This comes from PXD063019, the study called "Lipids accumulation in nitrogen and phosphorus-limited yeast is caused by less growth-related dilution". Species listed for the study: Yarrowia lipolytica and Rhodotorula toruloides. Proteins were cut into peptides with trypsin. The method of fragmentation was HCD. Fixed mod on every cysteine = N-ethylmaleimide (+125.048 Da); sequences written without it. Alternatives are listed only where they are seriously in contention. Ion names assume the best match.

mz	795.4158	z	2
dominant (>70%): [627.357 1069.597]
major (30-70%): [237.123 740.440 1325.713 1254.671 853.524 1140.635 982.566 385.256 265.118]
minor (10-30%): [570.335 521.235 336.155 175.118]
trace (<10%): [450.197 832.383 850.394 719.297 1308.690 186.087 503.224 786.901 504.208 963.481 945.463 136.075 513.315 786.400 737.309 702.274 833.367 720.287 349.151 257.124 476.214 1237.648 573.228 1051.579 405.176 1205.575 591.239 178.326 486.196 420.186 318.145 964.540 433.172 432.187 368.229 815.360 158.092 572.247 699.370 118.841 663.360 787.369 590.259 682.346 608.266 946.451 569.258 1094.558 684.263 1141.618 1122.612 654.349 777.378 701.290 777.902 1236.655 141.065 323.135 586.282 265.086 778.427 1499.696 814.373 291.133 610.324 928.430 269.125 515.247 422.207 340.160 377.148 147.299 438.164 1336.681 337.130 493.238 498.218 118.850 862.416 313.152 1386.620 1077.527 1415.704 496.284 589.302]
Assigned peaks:
ion	m/z
Imm-Y	136.075
y1-NH3	158.092
y1	175.118
internal-AN	186.087
a2	237.123
internal-ANA	257.124
b2	265.118
b3-H2O	318.145
b3	336.155
internal-GGQP	340.160
internal-YAN	349.151
y3-NH3	368.229
y3	385.256
internal-YANA	420.186
b4-H2O	432.187
b4-NH3	433.172
b4	450.197
a5	493.238
y4-NH3	496.284
b5-H2O	503.224
b5-NH3	504.208
y4	513.315
b5	521.235
y5	570.335
b6-H2O	590.259
b6-NH3	591.239
b6	608.266
y6-NH3	610.324
y6	627.357
y13++	663.360
b7-H2O	719.297
b7-NH3	720.287
b7	737.309
y7	740.440
prec-NH3++	786.901
b8-H2O	832.383
b8-NH3	833.367
b8	850.394
y8	853.524
b9-H2O	945.463
b9-NH3	946.451
b9	963.481
y9	982.566
y10-H2O	1051.579
y10	1069.597
b11	1077.527
y11	1140.635
b12	1205.575
y12-NH3	1237.648
y12	1254.671
y13-NH3	1308.690
y13	1325.713
b14	1415.704
Peptide candidates:
  TYANASELLGGQPLR (99%)
Modified residues: none
Error: -2.4 ppm
Share of listed intensity explained: 88%
Backbone bonds with an ion: 12 of 14
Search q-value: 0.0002
Measured neutral mass: 1588.817 Da
Peptide ends: one end was not made by the enzyme